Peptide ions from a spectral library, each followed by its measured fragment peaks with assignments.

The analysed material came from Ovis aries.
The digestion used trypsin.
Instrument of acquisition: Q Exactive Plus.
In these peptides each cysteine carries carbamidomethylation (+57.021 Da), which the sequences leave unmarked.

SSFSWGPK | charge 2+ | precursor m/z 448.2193
(70.066 26) (imm P)
(72.081 14)
(74.061 10)
(84.045 19)
(84.081 18) (imm K-17)
(86.097 100)
(87.056 4)
(101.071 6)
(102.055 31)
(104.053 10)
(110.072 14)
(120.081 85) (imm F)
(127.087 5) (internal GP-28)
(129.066 27)
(129.102 22) (y1-18)
(130.064 3)
(130.086 10) (y1-17)
(136.076 15)
(147.076 53) (a2)
(147.113 18) (y1)
(155.081 6) (internal GP)
(157.061 3) (b2-18)
(159.091 12) (imm W)
(175.071 22) (b2)
(175.119 7)
(183.113 7)
(201.123 9)
(207.113 21) (internal SF-28)
(226.155 10) (y2-18)
(229.118 5)
(235.107 6) (internal SF)
(240.097 5)
(244.165 37) (y2)
(260.196 5)
(301.187 44) (y3)
(304.129 4) (b3-18)
(487.266 17) (y4)
(574.298 31) (y5)
(721.365 17) (y6)
(808.395 3) (y7)
Assignment confidence: 99%

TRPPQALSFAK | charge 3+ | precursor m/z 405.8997
(86.097 100) (imm L/I)
(101.071 9) (imm Q)
(110.072 32)
(115.087 9)
(120.081 79) (imm F)
(129.102 38) (y1-18)
(130.086 19) (y1-17)
(136.076 47)
(147.113 34) (y1)
(157.133 9)
(158.092 7)
(166.086 8)
(175.119 27)
(183.113 11) (y3^2+)
(185.165 10)
(200.139 15) (y2-18)
(201.123 12) (y2-17)
(207.112 25) (internal SF-28)
(212.139 10)
(212.637 16)
(218.150 35) (y2)
(235.107 15) (internal SF)
(235.146 11)
(241.129 38) (b2-17)
(258.156 37) (b2)
(282.155 8)
(323.170 8) (internal PPQ)
(333.187 18)
(355.208 46) (b3)
(365.219 13) (y3)
(452.250 34) (y4)
(458.308 10)
(469.287 26)
(480.255 12)
(513.277 7)
(565.336 12) (y5)
(580.318 19) (b5)
(623.361 13) (a6)
(636.371 20) (y6)
(651.357 12) (b6)
Assignment confidence: 99%

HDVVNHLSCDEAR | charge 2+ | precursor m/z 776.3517
(110.071 78) (imm H)
(126.055 52)
(129.102 54)
(130.086 17)
(136.076 64)
(138.055 75)
(144.065 18)
(147.113 31)
(168.065 31)
(175.119 29) (y1)
(186.076 27)
(204.086 61)
(233.128 21)
(246.155 21) (y2)
(246.180 70)
(253.093 63) (b2)
(298.085 17)
(299.139 30)
(316.097 17)
(334.151 27) (b3-18)
(352.161 32) (b3)
(375.200 19) (y3)
(399.133 33)
(417.142 22)
(514.159 61)
(532.170 33)
(557.304 23)
(737.288 33) (y6)
(741.389 100)
(759.332 14)
(811.334 25)
(850.371 29) (y7)
(956.482 15)
(987.431 37) (y8)
(1013.500 24)
(1100.541 16)
(1101.476 34) (y9)
(1187.558 20)
(1200.541 21) (y10)
(1299.599 17) (y11)
Assignment confidence: 99%

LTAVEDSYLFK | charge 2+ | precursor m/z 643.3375
(110.071 38)
(120.081 54) (imm F)
(129.102 34) (y1-18)
(136.076 51) (imm Y)
(141.066 29)
(142.122 41)
(143.117 34)
(147.113 38) (y1)
(152.107 23)
(158.092 95)
(159.091 24)
(173.128 26)
(175.119 40)
(186.087 69)
(187.144 69) (a2)
(197.128 100) (b2-18)
(201.123 26)
(215.139 49) (b2)
(227.066 40)
(231.061 34)
(262.151 29)
(268.165 65) (b3-18)
(294.181 45) (y2)
(299.171 44)
(360.103 41)
(392.195 39)
(399.209 50)
(407.264 31) (y3)
(512.294 45)
(539.264 32)
(610.301 27)
(657.361 25) (y5)
(698.373 60)
(772.387 25) (y6)
(773.374 24)
(813.399 74)
(860.394 34)
(901.429 47) (y7)
(1000.495 24) (y8)
(1071.533 25) (y9)
Assignment confidence: 99%

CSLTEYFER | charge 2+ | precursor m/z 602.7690
(84.045 9) (imm E-18)
(84.081 20)
(86.097 36) (imm L/I)
(102.055 8) (imm E)
(103.054 6)
(110.072 13)
(116.017 7)
(120.081 100) (imm F)
(129.066 5)
(129.102 28)
(133.043 26) (a1)
(136.076 11) (imm Y)
(139.050 5)
(147.113 5)
(157.061 8)
(175.119 16) (y1)
(201.123 6) (internal SL)
(209.092 4)
(220.075 13) (a2)
(221.128 6)
(226.118 13)
(230.059 6) (b2-18)
(244.129 9)
(246.127 14)
(248.070 11) (b2)
(249.123 5)
(274.122 4)
(343.143 7) (b3-18)
(361.154 5) (b3)
(572.723 5)
(582.303 7)
(614.293 15) (y4)
(637.240 7)
(743.333 12) (y5)
(778.408 13)
(844.383 25) (y6)
(901.311 5)
(931.430 9)
(957.465 14) (y7)
(1044.504 7) (y8)
Assignment confidence: 99%

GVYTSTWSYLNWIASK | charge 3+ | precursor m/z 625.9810
(130.065 41)
(132.081 12)
(136.076 100) (imm Y)
(147.112 10) (y1)
(157.097 11) (b2)
(159.091 60) (imm W)
(170.060 9)
(175.119 14)
(185.165 8)
(186.087 11)
(187.087 11)
(199.180 11)
(201.123 9) (y4-17^2+)
(213.159 16)
(227.174 10)
(233.164 20)
(234.144 12) (y2)
(242.150 10)
(261.159 18)
(265.117 12) (internal YT)
(299.170 26)
(301.130 9) (internal NW)
(305.181 21) (y3)
(326.243 9)
(398.240 14)
(412.256 13)
(414.211 12) (internal LNW)
(418.265 13) (y4)
(511.324 9)
(562.610 13)
(562.692 10)
(604.344 9) (y5)
(718.386 27) (y6)
(763.521 9)
(768.414 12)
(777.447 12)
(831.470 12) (y7)
(952.430 10)
(994.530 10) (y8)
(1081.593 14)
Assignment confidence: 99%